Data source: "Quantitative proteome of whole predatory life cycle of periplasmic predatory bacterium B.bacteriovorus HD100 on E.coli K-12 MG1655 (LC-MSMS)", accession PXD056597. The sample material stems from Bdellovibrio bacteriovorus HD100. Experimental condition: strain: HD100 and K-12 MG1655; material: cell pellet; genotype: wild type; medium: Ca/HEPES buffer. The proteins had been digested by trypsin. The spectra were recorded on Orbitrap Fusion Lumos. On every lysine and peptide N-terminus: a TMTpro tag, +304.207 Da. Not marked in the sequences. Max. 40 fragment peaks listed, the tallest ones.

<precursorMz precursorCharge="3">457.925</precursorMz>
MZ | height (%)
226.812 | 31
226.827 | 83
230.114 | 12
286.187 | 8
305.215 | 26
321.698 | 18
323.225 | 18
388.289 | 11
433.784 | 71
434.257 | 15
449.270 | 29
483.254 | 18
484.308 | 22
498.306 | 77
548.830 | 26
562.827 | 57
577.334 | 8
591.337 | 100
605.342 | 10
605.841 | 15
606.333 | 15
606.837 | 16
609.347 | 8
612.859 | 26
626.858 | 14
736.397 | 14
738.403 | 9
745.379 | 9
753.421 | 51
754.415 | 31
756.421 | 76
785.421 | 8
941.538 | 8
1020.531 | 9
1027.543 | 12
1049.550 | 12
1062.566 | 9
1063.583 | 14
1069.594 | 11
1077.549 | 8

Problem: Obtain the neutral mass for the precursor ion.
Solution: Evaluating 3 × (m/z − 1.00728) gives 1370.753 Da.

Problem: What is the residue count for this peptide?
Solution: It has 7 residues.

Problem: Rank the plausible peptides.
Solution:
1) EKEEGAT: 98%

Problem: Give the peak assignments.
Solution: 230.114 y3-H2O+ | 305.215 cleaved tag | 433.784 b2++ | 434.257 b1+ | 498.306 b3++ | 562.827 b4++ | 591.337 b5++ | 626.858 b6++

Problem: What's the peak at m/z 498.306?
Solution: It is b3++ at m/z 498.306: the first 3 residues (EKE), charge 2+.

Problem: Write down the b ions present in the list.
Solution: b1, b2, b3, b4, b5 and b6.

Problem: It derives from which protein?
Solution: Lipoprotein signal peptidase (lspA, Q6MI15), residues 163 to 169.

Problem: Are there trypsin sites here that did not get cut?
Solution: 1 altogether: after K2.